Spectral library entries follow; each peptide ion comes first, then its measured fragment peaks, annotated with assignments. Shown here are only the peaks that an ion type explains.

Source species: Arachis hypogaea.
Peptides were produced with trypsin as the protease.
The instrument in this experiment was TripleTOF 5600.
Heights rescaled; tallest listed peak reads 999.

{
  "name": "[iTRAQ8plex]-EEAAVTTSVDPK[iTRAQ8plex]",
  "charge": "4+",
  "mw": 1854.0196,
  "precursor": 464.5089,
  "ions": [[159.113,265,"internal SV-CO"],[187.108,114,"internal SV"],[272.125,169,"internal EAA"],[305.211,398,"cleaved tag"],[406.258,111,"a1"],[434.255,731,"b1"],[451.312,936,"y1"],[535.294,123,"a2"],[548.368,500,"y2"],[563.291,850,"b2"],[606.332,120,"a3"],[634.347,593,"b3"],[705.362,999,"b4"],[804.444,230,"b5"]]
}
Probability: 99%

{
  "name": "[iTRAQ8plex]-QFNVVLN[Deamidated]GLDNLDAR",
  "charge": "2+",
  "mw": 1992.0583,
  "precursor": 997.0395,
  "ions": [[175.119,127,"y1"],[246.156,759,"y2"],[305.210,142,"cleaved tag"],[433.267,589,"b1"],[551.272,392,"y10 2+"],[588.311,264,"y5"],[694.373,324,"b3"],[793.442,191,"b4"],[798.416,599,"y7-H2O"],[799.401,292,"y7-NH3"],[873.439,999,"y8"],[892.508,404,"b5"],[988.459,376,"y9"],[988.501,250,"prec-NH3 2+"],[1005.608,131,"b6"],[1083.532,115,"y10-H2O"],[1101.558,128,"y10"],[1120.614,435,"b7"],[1200.612,152,"y11"],[1413.723,109,"y13"]]
}
Probability: 99%

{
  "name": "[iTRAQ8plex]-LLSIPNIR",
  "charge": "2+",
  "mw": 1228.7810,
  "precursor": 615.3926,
  "ions": [[175.117,93,"y1"],[418.296,230,"b1"],[482.264,106,"y4-NH3"],[499.300,102,"y4"],[612.387,48,"y5"],[699.417,120,"y6"],[713.491,48,"b4-H2O"],[812.496,231,"y7"],[925.576,197,"b6-NH3"],[1229.785,999,"prec"]]
}
Probability: 95%

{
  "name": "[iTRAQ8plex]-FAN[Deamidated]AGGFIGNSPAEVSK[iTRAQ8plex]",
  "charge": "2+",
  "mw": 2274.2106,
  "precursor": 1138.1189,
  "ions": [[451.314,385,"y1"],[523.328,258,"b2"],[538.353,235,"y2"],[637.422,138,"y3"],[638.347,999,"b3"],[709.394,139,"b4"],[766.389,156,"b5"],[1129.594,188,"prec-NH3 2+"],[1341.655,119,"b11"]]
}
Probability: 98%